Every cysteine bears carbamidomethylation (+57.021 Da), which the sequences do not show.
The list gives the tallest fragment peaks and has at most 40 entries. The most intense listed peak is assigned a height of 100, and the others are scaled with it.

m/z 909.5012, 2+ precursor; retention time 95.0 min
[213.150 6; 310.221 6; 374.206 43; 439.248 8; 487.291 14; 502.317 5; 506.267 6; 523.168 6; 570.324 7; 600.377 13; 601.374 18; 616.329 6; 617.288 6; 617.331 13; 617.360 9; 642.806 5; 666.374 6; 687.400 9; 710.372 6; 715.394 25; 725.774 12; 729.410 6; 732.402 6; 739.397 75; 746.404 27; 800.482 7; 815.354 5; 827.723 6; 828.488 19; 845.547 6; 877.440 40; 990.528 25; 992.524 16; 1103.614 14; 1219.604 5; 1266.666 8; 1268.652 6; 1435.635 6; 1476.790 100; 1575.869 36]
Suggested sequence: IEVPLYLLMEQTQLK (high)
Mods: none
Molecular formula: C84H140N18O24S
Calculated monoisotopic mass: 1817.0009 Da
Error: -7.2 ppm
Bond coverage: 9 of 14
Taxon: Bos taurus
Precursor neutral mass: 1816.988 Da
Fragment ions:
y12: 1476.79
PLY internal: 374.21
y7: 877.44
y13: 1575.87
y6: 746.40
y8: 990.53
b6: 715.39
b7: 828.49
PLYL internal: 487.29
y9: 1103.61
a6: 687.40
y5: 617.36
b4: 439.25
y10: 1266.67
a7: 800.48

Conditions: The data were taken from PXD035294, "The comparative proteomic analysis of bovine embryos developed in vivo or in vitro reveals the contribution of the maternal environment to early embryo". Sample from Bos taurus. Experimental condition: material: pool of 4 embryos; time: 4-6 cell stage. Digestion of the proteins employed trypsin. Measured on timsTOF.